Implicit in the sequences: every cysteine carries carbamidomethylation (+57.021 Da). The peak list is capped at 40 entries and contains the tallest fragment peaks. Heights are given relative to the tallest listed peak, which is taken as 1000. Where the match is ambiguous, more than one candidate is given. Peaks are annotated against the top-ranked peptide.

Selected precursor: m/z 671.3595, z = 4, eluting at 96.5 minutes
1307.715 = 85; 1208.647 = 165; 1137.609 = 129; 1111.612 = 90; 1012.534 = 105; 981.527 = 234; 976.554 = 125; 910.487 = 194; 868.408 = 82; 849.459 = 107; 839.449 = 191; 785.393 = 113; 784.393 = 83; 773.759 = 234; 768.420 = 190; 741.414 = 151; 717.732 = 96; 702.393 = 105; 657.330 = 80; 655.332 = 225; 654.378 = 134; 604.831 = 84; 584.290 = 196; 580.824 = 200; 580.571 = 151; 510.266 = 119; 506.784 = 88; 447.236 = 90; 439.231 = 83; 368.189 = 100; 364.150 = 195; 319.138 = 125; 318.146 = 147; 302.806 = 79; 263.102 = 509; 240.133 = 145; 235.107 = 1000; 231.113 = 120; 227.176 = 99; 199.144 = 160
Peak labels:
319.14 → y2
447.24 → y3
584.29 → y4
655.33 → y5
768.42 → y6
839.45 → y7
910.49 → y8
981.53 → y9
1137.61 → y11
1208.65 → y12
604.83 → y12^2+
1307.72 → y13
976.55 → y19^2+
717.73 → y21^3+
1111.61 → y22^2+
741.41 → y22^3+
773.76 → y23^3+
580.57 → y23^4+
263.10 → b2
364.15 → b3
235.11 → a2
199.14 → internal VV
240.13 → internal PAA
439.23 → internal PAAQA
510.27 → internal PAAQAA
580.82 → y23^4+ M+1
Candidates, best first:
  DFTPAAQAAFQKVVAGVAAALAHKYH (0.99)
Modified residues: none
Chemical formula: C124H188N34O33
Monoisotopic mass: 2681.4078 Da
Precursor mass error: +0.4 ppm
Intensity explained: 78%

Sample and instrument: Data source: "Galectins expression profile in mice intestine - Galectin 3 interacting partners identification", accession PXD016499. The sample is from Mus musculus. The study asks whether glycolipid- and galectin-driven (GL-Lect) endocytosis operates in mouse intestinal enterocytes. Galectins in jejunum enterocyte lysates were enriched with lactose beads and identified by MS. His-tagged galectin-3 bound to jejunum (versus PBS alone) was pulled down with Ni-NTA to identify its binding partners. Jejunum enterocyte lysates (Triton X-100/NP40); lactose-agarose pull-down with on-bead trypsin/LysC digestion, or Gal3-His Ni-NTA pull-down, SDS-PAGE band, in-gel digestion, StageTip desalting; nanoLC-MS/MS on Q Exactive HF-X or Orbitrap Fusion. Experimental condition: strain: C57BL/6; material: jejunum enterocytes. Cleaved with trypsin. Fragment ions were generated by HCD.